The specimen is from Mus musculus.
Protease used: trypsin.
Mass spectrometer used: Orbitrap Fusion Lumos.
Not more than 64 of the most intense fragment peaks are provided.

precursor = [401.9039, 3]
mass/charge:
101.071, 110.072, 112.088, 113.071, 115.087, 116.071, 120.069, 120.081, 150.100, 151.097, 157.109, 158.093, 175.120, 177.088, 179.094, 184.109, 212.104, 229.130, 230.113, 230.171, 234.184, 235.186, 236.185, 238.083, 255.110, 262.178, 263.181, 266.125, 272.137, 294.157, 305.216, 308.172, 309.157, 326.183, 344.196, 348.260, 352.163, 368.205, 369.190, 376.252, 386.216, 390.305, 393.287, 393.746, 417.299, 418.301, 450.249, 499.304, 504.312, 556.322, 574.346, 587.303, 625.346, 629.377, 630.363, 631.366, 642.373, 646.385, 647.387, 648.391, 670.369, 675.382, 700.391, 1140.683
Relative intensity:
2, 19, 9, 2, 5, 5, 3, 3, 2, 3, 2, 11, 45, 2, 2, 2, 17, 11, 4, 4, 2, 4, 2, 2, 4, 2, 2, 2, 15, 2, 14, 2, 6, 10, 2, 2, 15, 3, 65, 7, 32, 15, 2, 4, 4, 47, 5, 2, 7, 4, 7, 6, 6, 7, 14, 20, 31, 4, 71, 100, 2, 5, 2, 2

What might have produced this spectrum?
1. [+304.2071]-AQIHQFR (0.95)

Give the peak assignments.
y1	175.120
immonium H	110.072
tag ion	305.216
y1-NH3	158.093
immonium R-NH3	112.088
b1	376.252
b2	504.312
y4	587.303
y3	450.249
immonium F	120.081
immonium Q	101.071
y1-H2O	157.109
y4++	294.157
y5	700.391
a1	348.260

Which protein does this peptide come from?
Cullin-4B (Cul4b, A2A432), residues 327 to 333.

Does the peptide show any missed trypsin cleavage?
No missed sites.

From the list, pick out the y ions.
y1, y3, y4 and y5.